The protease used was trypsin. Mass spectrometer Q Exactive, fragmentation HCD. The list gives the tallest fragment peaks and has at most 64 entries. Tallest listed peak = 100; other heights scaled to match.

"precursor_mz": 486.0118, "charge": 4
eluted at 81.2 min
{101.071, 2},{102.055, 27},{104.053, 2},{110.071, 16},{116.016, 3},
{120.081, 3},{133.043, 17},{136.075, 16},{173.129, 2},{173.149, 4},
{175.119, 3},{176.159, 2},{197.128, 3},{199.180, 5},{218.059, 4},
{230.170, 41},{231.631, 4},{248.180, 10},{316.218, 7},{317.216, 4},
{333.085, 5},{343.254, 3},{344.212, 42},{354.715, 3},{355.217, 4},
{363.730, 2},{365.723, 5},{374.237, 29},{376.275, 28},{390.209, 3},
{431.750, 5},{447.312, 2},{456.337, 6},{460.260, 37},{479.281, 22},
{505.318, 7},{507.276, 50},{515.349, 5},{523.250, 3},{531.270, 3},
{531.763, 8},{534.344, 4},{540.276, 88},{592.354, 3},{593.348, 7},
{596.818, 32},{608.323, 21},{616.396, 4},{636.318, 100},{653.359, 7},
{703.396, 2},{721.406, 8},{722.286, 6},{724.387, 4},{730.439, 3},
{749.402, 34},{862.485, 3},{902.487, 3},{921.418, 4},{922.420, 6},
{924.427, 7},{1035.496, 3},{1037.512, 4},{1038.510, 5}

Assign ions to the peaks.
376.28: y1
317.22: y3 2+
374.24: y4 2+
431.75: y5 2+
460.26: y6 2+
540.28: y7 2+
596.82: y8 2+
653.36: y9 2+
344.21: b1
507.28: b2
636.32: b3
749.40: b4
862.49: b5
515.35: y2-NH3
616.40: y3-NH3
730.44: y4-NH3
365.72: y4-NH3 2+
902.49: y6-NH3
531.27: y7-H2O 2+
531.76: y7-NH3 2+
316.22: a1
479.28: a2
608.32: a3
721.41: a4
218.06: int C(cam)G
333.09: int C(cam)GD
102.06: imm E
133.04: imm C(cam)
136.08: imm Y
230.17: cleaved tag

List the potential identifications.
#1 (tmt)-NYELLC(cam)GDNTRK(tmt) | confident, 99%

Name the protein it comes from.
Serotransferrin (TF, Q29443, Bos taurus), residues 245 to 256.

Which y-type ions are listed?
y1, y3, y4, y5, y6, y7, y8 and y9.